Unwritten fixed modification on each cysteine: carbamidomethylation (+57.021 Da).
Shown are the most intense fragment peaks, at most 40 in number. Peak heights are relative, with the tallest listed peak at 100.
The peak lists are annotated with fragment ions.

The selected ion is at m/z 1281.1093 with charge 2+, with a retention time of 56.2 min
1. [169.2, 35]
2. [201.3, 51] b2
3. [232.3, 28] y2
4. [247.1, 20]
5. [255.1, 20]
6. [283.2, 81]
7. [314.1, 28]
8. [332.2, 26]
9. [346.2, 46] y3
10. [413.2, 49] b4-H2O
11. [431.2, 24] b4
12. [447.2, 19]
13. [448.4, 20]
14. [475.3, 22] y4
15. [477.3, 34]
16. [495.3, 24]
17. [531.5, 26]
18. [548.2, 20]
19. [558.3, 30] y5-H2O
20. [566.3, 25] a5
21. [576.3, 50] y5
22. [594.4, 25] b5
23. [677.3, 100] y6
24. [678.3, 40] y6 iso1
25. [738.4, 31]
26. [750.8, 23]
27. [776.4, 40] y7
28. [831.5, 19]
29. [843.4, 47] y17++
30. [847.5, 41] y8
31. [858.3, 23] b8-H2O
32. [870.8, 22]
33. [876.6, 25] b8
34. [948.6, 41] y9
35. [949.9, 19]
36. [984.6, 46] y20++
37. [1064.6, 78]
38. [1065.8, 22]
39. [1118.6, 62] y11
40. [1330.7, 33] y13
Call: VTETYPANPNGSPN[+0.9840]GITAVTTENGR, probable, 90% or VTETYPANPN[+0.9840]GSPNGITAVTTENGR, outside chance, 5%
PTMs: deamidation on N14
Molecular formula: C107H169N31O42
Theoretical neutral mass: 2560.2041 Da
Precursor mass error: -0.0 ppm
Observed mass: 2560.204 Da
Residues the ladder does not order: V1-T2, E3-T4, P6-N8, P9-S12, P13-N14, G15-I16, G24-R25

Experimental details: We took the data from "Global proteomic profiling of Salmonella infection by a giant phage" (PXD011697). Origin (species): Salmonella phage SPN3US. The sample: material: cells; medium: M9CA medium with glucose. The enzyme used for digestion was trypsin. Instrument used: Orbitrap Fusion Lumos. Expect fragment mass errors of up to 0.5 m/z.